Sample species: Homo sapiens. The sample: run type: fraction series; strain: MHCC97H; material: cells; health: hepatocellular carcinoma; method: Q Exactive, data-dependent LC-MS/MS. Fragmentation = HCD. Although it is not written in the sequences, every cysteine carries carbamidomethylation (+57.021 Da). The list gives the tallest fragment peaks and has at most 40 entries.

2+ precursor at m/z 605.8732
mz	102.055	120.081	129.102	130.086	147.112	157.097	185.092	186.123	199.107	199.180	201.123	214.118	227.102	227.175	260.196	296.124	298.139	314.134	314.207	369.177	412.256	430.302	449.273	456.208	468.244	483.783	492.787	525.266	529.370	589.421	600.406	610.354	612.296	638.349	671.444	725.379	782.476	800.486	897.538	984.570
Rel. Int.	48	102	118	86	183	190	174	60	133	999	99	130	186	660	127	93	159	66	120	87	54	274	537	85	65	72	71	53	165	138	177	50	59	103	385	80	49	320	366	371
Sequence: LLSPEAAVGLLK
Conf.: almost certain
Alternative assignments: none close
Modifications: none; Formula: C56H99N13O16; Calculated monoisotopic mass: 1209.7333 Da; Bond coverage: 9 of 11; Observed mass: 1209.732 Da; Residues the ladder does not order: G9-L10
Peak labels: [(199.18, "a2"), (227.18, "b2"), (449.27, "y9++"), (671.44, "y7"), (984.57, "y10"), (897.54, "y9"), (800.49, "y8"), (430.30, "y4"), (157.10, "internal-VG"), (227.10, "internal-PE"), (147.11, "y1"), (600.41, "y6"), (185.09, "internal-SP"), (529.37, "y5"), (298.14, "internal-PEA"), (199.11, "internal-PE-CO"), (260.20, "y2"), (314.21, "b3"), (129.10, "y1-H2O"), (201.12, "internal-LS"), (296.12, "internal-SPE-H2O"), (369.18, "internal-PEAA"), (130.09, "y1-NH3"), (483.78, "y10-H2O++"), (492.79, "y10++"), (314.13, "internal-SPE"), (468.24, "internal-PEAAV"), (525.27, "internal-PEAAVG"), (782.48, "y8-H2O"), (102.06, "immonium E")]